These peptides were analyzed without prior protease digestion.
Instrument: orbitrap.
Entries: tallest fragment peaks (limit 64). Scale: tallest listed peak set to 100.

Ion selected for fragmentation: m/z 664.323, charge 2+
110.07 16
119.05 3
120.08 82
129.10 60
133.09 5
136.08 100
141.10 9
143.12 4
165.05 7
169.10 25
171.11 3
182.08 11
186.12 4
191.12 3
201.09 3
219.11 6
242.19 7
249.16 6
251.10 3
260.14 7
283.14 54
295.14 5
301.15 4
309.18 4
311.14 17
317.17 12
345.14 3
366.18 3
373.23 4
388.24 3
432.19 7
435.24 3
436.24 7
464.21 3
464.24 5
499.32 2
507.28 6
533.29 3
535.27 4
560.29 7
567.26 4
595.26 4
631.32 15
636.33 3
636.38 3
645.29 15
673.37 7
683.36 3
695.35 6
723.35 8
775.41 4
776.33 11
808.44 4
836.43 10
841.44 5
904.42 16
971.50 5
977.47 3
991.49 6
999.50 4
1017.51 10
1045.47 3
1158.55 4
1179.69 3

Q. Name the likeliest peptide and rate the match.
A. FYLKMKGDYY, confident, 99%

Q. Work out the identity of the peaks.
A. {"imm(F)": 120.08, "imm(Y)": 136.08, "y1+": 182.08, "int KG": 186.12, "int LK": 242.19, "int KM": 260.14, "a2+": 283.14, "int KGD": 301.15, "b2+": 311.14, "y2+": 345.14, "int LKM": 373.23, "int KMK": 388.24, "int MKGD": 432.19, "int KGDY": 464.21, "y5+": 645.29, "b5+": 683.36, "y6+": 776.33, "y7+": 904.42, "y8-H2O+": 999.50, "y8+": 1017.51}

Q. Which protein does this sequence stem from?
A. 14-3-3 protein eta (YWHAH, Q04917), residues 122 to 131 (shared; other genes: 3).

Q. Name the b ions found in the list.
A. b2 and b5.

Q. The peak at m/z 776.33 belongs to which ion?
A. It is y6+ at m/z 776.33: the last 6 residues (MKGDYY), charge 1+.